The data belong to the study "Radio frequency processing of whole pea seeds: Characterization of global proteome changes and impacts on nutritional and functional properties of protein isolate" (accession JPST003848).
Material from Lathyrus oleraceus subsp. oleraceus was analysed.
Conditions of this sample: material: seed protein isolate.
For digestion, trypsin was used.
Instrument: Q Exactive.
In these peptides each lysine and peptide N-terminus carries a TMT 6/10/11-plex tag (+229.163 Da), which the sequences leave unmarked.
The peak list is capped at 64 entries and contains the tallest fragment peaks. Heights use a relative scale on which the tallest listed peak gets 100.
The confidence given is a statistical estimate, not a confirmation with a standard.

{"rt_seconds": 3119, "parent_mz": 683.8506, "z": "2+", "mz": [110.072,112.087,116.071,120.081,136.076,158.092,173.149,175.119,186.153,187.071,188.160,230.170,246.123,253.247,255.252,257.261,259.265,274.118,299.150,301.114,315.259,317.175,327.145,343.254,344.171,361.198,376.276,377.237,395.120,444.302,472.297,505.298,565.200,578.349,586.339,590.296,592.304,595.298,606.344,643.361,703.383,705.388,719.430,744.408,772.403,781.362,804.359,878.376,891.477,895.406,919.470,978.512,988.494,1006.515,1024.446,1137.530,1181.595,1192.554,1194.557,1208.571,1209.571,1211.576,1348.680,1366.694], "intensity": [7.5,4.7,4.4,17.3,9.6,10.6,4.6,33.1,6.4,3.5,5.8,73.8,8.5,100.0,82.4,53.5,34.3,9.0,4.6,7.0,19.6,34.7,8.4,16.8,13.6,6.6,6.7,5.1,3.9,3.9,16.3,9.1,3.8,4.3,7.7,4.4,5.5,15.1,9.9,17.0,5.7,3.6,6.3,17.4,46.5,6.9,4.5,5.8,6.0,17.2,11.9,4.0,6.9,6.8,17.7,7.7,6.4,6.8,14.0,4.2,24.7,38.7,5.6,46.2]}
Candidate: IENGEFSWR
ID confidence: secure
Elemental formula: C59[13C]4H92N15[15N]O18
Explained intensity: 44%
Organism: Pisum sativum
Stretches of unproven order: none
Fragment annotation:
175.119  y1
361.198  y2
595.298  y4
781.362  y6
895.406  y7
1024.446  y8
343.254  b1
472.297  b2
586.339  b3
643.361  b4
772.403  b5
919.470  b6
158.092  y1-NH3
344.171  y2-NH3
878.376  y7-NH3
988.494  b7-H2O
315.259  a1
444.302  a2
744.408  a5
891.477  a6
1366.694  p
301.114  int(ENG)
112.087  imm R-NH3
120.081  imm F
230.170  tag ion